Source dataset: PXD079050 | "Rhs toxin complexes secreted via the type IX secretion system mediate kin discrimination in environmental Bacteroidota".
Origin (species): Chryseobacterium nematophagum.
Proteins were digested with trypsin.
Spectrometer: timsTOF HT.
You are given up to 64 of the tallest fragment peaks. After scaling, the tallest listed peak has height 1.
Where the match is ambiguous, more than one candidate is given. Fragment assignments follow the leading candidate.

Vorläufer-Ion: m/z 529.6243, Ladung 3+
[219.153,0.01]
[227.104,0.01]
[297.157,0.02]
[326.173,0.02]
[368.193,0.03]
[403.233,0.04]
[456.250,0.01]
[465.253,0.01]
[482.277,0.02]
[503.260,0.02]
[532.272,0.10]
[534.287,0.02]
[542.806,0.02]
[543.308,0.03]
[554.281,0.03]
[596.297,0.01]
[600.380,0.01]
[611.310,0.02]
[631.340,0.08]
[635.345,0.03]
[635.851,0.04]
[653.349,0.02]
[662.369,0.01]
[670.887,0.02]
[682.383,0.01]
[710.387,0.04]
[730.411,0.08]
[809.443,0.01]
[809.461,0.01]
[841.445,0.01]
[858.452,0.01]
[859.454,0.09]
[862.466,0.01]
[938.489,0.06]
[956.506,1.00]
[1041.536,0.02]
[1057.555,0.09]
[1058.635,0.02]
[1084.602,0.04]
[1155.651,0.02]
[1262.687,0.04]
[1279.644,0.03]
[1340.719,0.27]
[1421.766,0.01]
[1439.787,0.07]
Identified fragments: a2 219.153, int PE 227.104, int PEV 326.173, y3 403.233, b5 503.260, y4 532.272, y9-17^2 534.287, y9^2 542.806, int PEVVE 554.281, y5 631.340, y11^2 635.345, y11^2 13C 635.851, int PEVVEV 653.349, y6 730.411, y7-18 841.445, y7 859.454, y8-18 938.489, b9 956.506, y9 1084.602, y10 1155.651, y12 1340.719, y13-18 1421.766, y13 1439.787
Sequence: FVANAKPEVVEVER
Estimated confidence: 99%
Modified residues: none | Monoisotopic mass: 1585.8464 Da | Matched intensity: 82% | Measured neutral mass: 1585.851 Da